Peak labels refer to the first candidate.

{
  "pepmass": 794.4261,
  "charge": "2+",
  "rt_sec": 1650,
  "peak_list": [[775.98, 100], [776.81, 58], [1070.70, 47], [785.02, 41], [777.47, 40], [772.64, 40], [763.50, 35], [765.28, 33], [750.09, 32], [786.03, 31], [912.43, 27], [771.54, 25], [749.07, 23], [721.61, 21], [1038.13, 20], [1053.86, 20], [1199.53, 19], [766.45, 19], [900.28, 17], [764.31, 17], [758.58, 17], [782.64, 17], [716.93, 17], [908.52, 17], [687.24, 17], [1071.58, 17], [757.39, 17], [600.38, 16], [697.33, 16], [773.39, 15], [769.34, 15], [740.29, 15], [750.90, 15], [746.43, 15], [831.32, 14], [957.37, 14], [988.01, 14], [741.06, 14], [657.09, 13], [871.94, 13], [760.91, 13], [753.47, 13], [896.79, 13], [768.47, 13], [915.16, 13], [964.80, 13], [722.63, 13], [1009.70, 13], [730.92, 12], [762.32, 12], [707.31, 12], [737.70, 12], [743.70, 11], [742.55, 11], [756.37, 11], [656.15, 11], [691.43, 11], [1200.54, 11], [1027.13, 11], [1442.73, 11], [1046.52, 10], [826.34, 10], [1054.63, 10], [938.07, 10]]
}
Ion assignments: 697.33 b6 | 762.32 y6 | 785.02 prec-18^2 | 826.34 b7 | 957.37 b8 | 1070.70 b9 | 1071.58 b9 13C | 1199.53 b10 | 1200.54 b10 13C | 1442.73 y12-17
Putative peptide: KVRPSEEMIELEK 98%
Modified residues: none; Formula: C68H118N18O23S; Calculated monoisotopic mass: 1586.8338 Da; Mass error: +2.4 ppm; Matched intensity: 16%; Stretches of unproven order: K1-E6, L11-K13

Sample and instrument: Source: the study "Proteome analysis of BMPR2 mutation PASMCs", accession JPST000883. The sample was taken from Mus musculus. Experimental condition: material: pulmonary artery smooth muscle cells; treatment: hypoxia. The proteins had been digested by trypsin. The instrument was Orbitrap Fusion ETD. Expect fragment mass errors of up to 0.5 m/z.